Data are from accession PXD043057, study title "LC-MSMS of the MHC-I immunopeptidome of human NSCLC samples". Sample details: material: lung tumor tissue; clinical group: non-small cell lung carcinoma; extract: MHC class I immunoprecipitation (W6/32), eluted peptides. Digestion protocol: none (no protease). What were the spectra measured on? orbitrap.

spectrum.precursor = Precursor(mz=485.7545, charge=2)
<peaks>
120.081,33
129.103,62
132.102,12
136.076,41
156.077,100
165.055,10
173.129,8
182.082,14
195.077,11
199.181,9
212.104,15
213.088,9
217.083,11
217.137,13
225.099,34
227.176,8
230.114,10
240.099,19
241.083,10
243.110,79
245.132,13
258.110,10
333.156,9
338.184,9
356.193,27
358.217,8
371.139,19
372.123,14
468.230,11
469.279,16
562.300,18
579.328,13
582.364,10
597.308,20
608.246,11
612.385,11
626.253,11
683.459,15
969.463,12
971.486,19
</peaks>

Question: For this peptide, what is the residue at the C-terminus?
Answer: H (histidine).

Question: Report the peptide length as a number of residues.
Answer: Length: 8 residues.

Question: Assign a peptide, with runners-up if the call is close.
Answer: QEMLIISH
Est. probability: 0.99
Alternatives: n/a

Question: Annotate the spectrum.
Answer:
y1: 156.077
y2: 243.110
y3: 356.193
y4: 469.279
y5: 582.364
b2: 258.110
y2-H2O: 225.099
y3-H2O: 338.184
b2-H2O: 240.099
b2-NH3: 241.083
b3-H2O: 371.139
b3-NH3: 372.123
b5-H2O: 597.308
a2: 230.114
int(LI-CO): 199.181
int(ML-CO): 217.137
int(LI): 227.176
int(ML): 245.132
int(MLI): 358.217

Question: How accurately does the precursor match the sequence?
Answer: Against the calculated m/z of 485.7550, the error is -0.9 ppm.

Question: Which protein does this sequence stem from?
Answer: Stalled ribosome sensor GCN1 (GCN1, Q92616), residues 668 to 675.

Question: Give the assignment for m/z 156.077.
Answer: The peak at m/z 156.077 is the ion y1, which here means the last residue (H), charge 1+.